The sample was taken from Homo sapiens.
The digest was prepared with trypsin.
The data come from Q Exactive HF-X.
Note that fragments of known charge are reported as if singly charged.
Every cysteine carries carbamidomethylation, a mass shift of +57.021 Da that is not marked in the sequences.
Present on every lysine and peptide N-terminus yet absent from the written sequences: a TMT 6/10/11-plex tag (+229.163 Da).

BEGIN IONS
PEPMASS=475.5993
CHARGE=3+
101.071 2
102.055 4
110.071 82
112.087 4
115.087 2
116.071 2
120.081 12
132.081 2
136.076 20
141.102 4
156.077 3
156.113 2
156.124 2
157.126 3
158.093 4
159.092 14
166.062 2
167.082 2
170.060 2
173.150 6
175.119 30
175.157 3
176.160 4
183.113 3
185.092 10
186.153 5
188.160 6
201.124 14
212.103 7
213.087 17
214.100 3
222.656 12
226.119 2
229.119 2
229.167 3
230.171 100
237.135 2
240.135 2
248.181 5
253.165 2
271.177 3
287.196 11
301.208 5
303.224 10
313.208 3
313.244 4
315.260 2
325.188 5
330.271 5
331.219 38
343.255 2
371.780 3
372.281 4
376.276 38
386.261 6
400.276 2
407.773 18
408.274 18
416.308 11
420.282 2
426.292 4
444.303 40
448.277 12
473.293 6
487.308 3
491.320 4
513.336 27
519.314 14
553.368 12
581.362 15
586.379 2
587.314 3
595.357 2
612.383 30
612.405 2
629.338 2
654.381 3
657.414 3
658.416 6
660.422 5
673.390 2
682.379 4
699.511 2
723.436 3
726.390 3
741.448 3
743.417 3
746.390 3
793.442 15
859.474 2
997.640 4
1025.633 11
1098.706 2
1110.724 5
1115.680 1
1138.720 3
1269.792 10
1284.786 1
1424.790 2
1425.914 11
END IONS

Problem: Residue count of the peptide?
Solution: 10 residues long.

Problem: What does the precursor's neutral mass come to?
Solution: 1423.776 Da, the result of (m/z minus 1.00728) times 3.

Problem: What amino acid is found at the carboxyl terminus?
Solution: Residue: arginine (R).

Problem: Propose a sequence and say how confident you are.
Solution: AFAYPSDLRR (prob. 99%)

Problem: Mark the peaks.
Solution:
* 175.119 = y1
* 331.219 = y2
* 444.303 = y3
* 222.656 = y3(2+)
* 743.417 = y6
* 301.208 = b1
* 448.277 = b2
* 519.314 = b3
* 682.379 = b4
* 158.093 = y1-NH3
* 313.208 = y2-H2O
* 426.292 = y3-H2O
* 629.338 = y5-NH3
* 726.390 = y6-NH3
* 420.282 = a2
* 491.320 = a3
* 654.381 = a4
* 1424.790 = precursor
* 112.087 = R-NH3 immonium
* 120.081 = F immonium
* 136.076 = Y immonium
* 230.171 = tag ion

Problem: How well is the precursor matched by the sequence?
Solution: Error -1.0 ppm vs. calculated m/z 475.5998.

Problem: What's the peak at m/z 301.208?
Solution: Peak at m/z 301.208, assigned b1: the first residue (A), charge 1+.

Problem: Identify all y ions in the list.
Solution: y1, y2, y3 and y6.

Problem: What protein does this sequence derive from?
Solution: Zinc finger protein 764 (ZNF764, Q96H86), residues 295 to 304.